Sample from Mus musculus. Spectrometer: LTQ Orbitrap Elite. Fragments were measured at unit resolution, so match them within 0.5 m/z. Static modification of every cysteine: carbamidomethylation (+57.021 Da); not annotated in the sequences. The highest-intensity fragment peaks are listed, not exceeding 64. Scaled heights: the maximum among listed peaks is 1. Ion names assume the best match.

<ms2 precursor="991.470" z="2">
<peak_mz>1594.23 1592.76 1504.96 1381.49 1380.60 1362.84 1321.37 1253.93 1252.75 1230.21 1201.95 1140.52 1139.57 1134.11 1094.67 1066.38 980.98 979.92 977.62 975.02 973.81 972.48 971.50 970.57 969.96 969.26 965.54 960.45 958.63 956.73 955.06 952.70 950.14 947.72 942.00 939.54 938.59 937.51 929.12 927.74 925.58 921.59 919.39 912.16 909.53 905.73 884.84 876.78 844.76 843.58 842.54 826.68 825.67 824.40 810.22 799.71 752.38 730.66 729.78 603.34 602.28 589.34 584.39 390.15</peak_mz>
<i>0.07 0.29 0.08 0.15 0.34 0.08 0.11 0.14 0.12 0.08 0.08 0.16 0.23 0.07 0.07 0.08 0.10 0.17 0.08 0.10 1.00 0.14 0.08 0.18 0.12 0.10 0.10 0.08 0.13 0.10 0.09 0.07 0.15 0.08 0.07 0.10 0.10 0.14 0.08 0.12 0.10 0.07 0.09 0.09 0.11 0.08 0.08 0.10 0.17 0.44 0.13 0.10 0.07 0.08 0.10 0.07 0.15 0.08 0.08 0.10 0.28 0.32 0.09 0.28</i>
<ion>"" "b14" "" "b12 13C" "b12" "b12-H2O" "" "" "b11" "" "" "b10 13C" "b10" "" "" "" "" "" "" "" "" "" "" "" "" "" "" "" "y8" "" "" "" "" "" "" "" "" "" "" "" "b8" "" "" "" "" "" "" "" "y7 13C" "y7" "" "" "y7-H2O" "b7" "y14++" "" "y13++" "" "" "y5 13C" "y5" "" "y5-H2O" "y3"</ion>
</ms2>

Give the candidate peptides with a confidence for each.
1. AYEDGCKTVDLKPDWGK, confident, 99%

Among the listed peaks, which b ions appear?
b7, b8, b10, b11, b12 and b14.

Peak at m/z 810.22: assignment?
m/z 810.22 is due to y14++, that is, the last 14 residues (DGCKTVDLKPDWGK), charge 2+.

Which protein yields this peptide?
Stress-induced-phosphoprotein 1 (Stip1, Q60864), residues 57 to 73.